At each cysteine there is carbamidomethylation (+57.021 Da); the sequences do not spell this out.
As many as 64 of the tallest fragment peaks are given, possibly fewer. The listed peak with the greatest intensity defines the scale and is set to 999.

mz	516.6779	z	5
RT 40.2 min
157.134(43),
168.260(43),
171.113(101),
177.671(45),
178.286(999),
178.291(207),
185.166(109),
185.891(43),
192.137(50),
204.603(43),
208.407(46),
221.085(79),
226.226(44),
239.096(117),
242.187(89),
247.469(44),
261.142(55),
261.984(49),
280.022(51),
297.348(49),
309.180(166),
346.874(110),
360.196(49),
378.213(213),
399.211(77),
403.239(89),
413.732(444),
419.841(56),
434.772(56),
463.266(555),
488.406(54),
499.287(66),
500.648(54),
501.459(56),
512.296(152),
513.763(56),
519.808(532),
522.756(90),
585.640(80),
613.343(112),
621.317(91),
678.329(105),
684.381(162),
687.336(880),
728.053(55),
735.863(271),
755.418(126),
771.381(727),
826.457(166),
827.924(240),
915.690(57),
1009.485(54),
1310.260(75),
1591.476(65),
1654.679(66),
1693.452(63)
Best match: YELHHHVQITDPAIVAAATLSHR, 0.99
Chemical formula: C115H179N35O33; Theoretical neutral mass: 2578.3405 Da; Error: +4.9 ppm; Bonds covered: 11 of 22; From protein: Chaperone protein ClpB (clpB, P63285); Position in protein: 357-379; Species: Escherichia coli; Observed mass: 2578.353 Da
Labelled peaks: b11++ 687.34; b13++ 771.38; y9++ 463.27; y10++ 519.81; y8++ 413.73; b12++ 735.86; b14++ 827.92; y7++ 378.21; y8 826.46; y9+++ 309.18; y6 684.38; y4 512.30; y7 755.42; y5 613.34; y10+++ 346.87; b11-H2O++ 678.33; internal VA 171.11; b8++ 522.76; y3 399.21

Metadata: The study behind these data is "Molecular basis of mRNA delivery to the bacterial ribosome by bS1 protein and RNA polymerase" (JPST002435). Sample from Escherichia coli. The sample: fraction: peptide SEC fraction 7. Cleavage enzyme: trypsin. Run on Orbitrap Fusion Lumos, fragmented with HCD.